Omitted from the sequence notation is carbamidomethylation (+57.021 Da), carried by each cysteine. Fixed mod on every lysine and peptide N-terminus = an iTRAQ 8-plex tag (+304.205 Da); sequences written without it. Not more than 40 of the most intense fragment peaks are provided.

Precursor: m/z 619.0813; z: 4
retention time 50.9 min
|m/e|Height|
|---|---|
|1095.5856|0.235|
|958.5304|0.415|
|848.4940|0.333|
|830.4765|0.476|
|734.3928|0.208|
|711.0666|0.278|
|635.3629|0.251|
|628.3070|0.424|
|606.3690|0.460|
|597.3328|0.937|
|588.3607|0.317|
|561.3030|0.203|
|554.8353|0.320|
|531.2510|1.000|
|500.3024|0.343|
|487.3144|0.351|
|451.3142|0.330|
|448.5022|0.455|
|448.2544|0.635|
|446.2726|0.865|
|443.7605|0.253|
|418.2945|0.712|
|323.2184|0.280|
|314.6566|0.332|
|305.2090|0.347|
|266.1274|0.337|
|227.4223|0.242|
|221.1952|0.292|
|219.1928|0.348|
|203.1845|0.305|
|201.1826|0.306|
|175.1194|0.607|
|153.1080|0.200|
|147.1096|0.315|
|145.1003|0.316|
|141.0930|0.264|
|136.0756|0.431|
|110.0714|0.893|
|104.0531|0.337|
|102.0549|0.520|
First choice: LSTLEMEAAQHQAVVDGLTR
Certainty: good
Chemical formula: C98[13C]7H177N30[15N]O35S | Share of listed intensity explained: 41% | Bonds covered: 9 of 19 | Observed mass: 2472.296 Da | Order not shown by the fragments: S2-T3, L4-E5, M6-Q10, A13-V15, G17-T19
What each peak is:
102.0549 imm. E
104.0531 imm. M
110.0714 imm. H
175.1194 y1
418.2945 b1
446.2726 y4
487.3144 b2-18
561.3030 y5
588.3607 b3-18
606.3690 b3
830.4765 y8
848.4940 b5
958.5304 y9
1095.5856 y10

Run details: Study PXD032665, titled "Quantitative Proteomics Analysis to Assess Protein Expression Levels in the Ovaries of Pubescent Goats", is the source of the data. Sampled organism(s): Capra hircus. The sample: strain: Anhui white goat; material: ovary; itraq mix: prepubertal and pubertal ovaries. Enzymatic digestion was performed using trypsin. Mass spectrometer used: Q Exactive HF.